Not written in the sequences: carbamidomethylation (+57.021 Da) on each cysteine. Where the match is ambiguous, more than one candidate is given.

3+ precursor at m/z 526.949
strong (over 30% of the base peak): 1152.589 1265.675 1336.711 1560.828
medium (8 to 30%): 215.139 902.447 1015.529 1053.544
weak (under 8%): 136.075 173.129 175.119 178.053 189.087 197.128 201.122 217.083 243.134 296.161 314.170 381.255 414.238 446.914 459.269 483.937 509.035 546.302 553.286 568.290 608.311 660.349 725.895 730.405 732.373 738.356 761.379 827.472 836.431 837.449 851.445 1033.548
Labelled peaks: 175.119 -> y1 +R, 459.269 -> y4 +NAV, 730.405 -> y6 +RD, 902.447 -> y8 +GD, 1015.529 -> y9 +I, 1152.589 -> y10 +H, 1265.675 -> y11 +I, 1336.711 -> y12 +A, 483.937 -> y13(3+) +I, 243.134 -> b2 +EI, 314.170 -> b3 +A, 568.290 -> y10-NH3(2+), 660.349 -> y12-NH3(2+), 296.161 -> b3-H2O, 546.302 -> b5-H2O, 215.139 -> a2
Best candidate: EIAIHIGDRDNAVR
Certainty: 99%
Modifications: none | Elemental formula: C66H111N23O22 | Monoisotopic mass: 1577.8274 Da | Bonds covered: 9 of 13 | Protein match: Cytoskeleton-associated protein 5 (Ckap5, A2AGT5) | Protein positions: 1370-1383 | Residues the ladder does not order: G7-D8, R9-D10, N11-V13

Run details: Organism(s): Mus musculus. Sample details: strain: GC-1 spermatogonial cell line; material: cell lysate; extract: anti-Flag immunoprecipitation, in-gel digest. The digest was prepared with trypsin. Instrument of acquisition: Orbitrap Fusion Lumos. Fragments with a clear isotope pattern were recalculated as singly charged ions.